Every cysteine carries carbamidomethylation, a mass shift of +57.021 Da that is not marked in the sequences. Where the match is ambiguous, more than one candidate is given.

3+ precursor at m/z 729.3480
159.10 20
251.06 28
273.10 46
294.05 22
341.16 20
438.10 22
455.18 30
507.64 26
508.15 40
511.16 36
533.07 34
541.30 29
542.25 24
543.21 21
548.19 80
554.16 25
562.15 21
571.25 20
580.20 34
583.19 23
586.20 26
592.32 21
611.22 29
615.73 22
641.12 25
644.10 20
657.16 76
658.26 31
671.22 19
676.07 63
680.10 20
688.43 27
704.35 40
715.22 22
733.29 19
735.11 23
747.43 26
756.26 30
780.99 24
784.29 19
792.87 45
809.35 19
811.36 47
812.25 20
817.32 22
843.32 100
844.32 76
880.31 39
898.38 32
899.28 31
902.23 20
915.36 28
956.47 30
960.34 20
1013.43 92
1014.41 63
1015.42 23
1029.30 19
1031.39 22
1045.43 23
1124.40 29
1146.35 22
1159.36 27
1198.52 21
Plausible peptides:
1) LHSCIAESFQGLSVSDNGHK - near certain, 99%
Modified residues: only the fixed ones
Chemical formula: C92H144N28O32S
Matched intensity: 41%
Protein's organism: Trichodesmium erythraeum
Residues the ladder does not order: L1-H2, S3-I5, A6-E7, G18-K20
Peak labels: [(251.06, "b2"), (341.16, "y3"), (438.10, "y4-NH3"), (455.18, "y4"), (507.64, "y10²⁺"), (571.25, "y11²⁺"), (583.19, "a5"), (611.22, "b5"), (615.73, "b11²⁺"), (657.16, "y6"), (658.26, "y6 M+1"), (688.43, "y13²⁺"), (756.26, "y7"), (809.35, "b15²⁺"), (811.36, "b7"), (812.25, "b7 M+1"), (843.32, "y8"), (880.31, "b8-H2O"), (898.38, "b8"), (956.47, "y9"), (1013.43, "y10"), (1014.41, "y10 M+1"), (1045.43, "b9")]

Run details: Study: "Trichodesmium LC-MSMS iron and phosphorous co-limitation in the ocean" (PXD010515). Organism: Trichodesmium erythraeum IMS101. The sample: strain: IMS101. The protease here was trypsin. The mass spectrometer was Orbitrap Fusion. Fragment masses are of low resolution, good to about 0.5 m/z.